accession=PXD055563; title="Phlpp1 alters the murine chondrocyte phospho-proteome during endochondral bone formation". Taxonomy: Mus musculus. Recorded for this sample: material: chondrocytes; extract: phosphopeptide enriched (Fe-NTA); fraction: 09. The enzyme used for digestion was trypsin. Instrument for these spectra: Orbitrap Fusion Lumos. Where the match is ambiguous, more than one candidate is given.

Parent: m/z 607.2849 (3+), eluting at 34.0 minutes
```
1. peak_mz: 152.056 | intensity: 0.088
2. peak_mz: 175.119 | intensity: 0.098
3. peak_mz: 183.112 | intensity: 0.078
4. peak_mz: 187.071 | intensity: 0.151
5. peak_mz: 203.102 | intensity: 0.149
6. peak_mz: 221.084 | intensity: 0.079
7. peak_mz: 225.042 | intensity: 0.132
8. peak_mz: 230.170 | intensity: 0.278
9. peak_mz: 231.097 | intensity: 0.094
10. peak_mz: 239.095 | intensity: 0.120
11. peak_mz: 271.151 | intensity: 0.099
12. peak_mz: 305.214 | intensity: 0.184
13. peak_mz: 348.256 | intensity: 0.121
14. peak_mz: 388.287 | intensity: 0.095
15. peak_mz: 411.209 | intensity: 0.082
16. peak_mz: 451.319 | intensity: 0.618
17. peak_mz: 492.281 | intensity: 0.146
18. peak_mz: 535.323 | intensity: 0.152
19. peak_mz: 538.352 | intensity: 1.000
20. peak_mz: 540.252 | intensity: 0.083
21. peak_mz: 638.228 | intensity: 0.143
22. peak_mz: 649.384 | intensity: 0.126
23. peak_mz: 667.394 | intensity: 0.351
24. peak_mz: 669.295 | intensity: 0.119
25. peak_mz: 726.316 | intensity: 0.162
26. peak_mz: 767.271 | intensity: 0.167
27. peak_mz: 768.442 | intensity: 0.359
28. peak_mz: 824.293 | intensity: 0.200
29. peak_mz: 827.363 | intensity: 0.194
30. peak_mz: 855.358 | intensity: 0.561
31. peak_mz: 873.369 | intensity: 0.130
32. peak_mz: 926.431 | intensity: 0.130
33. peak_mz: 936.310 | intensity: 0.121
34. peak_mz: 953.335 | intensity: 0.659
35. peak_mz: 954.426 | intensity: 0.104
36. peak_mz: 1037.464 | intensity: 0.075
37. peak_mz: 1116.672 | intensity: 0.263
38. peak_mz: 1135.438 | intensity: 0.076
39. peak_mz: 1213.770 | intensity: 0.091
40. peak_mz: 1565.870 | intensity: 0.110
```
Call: [+42.0106]-SGDEMIFDPTM[+15.9949]SK[+304.2071] - 0.45; alternatively [+42.0106]-SGDEM[+15.9949]IFDPTMSK[+304.2071] - 0.40
From protein: Eukaryotic translation initiation factor 2 subunit 2 (Eif2s2, Q99L45)
Residues: 2-14
Fragment matches (first sequence): 538.352 [y2] | 451.319 [y1] | 305.214 [cleaved tag] | 187.071 [b2]